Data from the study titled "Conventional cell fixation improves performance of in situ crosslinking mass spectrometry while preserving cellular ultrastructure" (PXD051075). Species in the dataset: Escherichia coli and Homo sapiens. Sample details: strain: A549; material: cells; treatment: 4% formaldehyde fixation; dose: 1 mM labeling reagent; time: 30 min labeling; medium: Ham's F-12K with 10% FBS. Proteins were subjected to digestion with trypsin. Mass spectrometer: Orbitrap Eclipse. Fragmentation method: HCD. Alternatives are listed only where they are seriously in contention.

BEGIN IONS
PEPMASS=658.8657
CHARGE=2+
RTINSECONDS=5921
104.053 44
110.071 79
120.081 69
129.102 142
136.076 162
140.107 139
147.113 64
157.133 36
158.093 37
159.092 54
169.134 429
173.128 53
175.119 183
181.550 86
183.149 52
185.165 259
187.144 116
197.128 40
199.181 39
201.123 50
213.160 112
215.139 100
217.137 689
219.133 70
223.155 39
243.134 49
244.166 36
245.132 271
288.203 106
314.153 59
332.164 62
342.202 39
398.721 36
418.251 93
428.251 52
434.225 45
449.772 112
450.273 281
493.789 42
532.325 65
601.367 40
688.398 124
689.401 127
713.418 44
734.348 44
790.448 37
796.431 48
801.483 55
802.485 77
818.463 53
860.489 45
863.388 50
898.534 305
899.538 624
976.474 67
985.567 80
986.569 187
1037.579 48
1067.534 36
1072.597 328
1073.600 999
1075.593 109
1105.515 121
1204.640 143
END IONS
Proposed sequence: IMSSPLSK[Propionyl]ELR (prob. 90%)
PTMs: propionylation on K8
Monoisotopic mass: 1315.7170 Da
Bonds covered: 8 of 10
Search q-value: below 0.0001
Observed mass: 1315.717 Da
Order taken from the database: I1-M2, K8-E9
Fragment annotation:
m/z 104.053: immonium M
m/z 158.093: y1-NH3
m/z 175.119: y1
m/z 217.137: a2
m/z 245.132: b2
m/z 288.203: y2
m/z 314.153: b3-H2O
m/z 332.164: b3
m/z 449.772: y7 2+
m/z 601.367: y4
m/z 688.398: y5
m/z 801.483: y6
m/z 898.534: y7
m/z 985.567: y8
m/z 1072.597: y9